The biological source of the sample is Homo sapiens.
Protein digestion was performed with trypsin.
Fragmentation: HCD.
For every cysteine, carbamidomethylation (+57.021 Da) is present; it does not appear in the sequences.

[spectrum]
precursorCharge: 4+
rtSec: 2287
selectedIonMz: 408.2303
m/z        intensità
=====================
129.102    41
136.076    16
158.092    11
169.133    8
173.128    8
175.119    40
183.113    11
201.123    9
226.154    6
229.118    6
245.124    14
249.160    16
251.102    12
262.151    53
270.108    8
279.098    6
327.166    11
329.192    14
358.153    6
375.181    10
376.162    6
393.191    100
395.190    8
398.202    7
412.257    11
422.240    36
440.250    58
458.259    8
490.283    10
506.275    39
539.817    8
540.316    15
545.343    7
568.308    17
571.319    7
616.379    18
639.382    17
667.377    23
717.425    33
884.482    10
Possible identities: {"ESKLPGDKGLVLMSR": 0.90}
Modified residues: none; Molecular formula: C70H124N20O22S; Calculated monoisotopic mass: 1628.8920 Da; Mass error: +0.1 ppm; Intensity explained: 51%; Source protein: Calnexin (CANX, P27824); Observed mass: 1628.892 Da
What each peak is: [(175.119, "y1"), (262.151, "y2"), (393.191, "y3"), (506.275, "y4"), (458.259, "b4"), (158.092, "y1-17"), (245.124, "y2-17"), (375.181, "y3-18"), (376.162, "y3-17"), (327.166, "b3-18"), (440.250, "b4-18"), (270.108, "PGD internal"), (398.202, "PGDK internal"), (568.308, "PGDKGL internal")]